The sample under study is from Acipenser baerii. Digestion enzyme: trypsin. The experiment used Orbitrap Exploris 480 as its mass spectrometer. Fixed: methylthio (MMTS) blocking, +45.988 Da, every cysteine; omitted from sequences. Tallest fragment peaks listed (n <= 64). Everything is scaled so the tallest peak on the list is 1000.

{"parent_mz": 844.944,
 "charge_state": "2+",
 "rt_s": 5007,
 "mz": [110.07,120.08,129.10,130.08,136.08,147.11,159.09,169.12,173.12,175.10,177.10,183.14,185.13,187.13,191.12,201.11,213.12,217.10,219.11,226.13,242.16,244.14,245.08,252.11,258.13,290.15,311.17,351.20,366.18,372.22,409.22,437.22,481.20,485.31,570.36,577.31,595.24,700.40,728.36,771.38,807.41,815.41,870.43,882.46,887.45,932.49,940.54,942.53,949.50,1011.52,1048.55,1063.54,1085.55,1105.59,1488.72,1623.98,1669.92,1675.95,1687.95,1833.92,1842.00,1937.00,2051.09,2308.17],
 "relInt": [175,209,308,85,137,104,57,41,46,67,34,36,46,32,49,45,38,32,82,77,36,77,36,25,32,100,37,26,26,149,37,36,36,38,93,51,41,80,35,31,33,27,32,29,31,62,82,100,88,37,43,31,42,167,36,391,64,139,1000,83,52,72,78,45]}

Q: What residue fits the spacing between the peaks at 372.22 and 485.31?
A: Peak-to-peak difference 113.09; matches leucine or isoleucine (L/I), residue mass 113.08.

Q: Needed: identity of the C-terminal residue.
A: It is lysine (K).

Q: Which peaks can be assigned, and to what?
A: F immonium (120.08); Y immonium (136.08); y1 (147.11); a2 (191.12); b2 (219.11); b3 (290.15); internal AFF (366.18); y3 (372.22); a4 (409.22); b4 (437.22); y4 (485.31); y6 (700.40); y8 (942.53); y9 (1105.59)

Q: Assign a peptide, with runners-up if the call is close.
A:
* FAAFFYELSQLPQK, firm, 99%

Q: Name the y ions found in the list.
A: y1, y3, y4, y6, y8 and y9.

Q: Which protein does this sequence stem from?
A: Beta-Ala-His dipeptidase (EOD39_5333, A0A444UEL7, Acipenser ruthenus), residues 465 to 478; it is shared, with other genes numbering 1.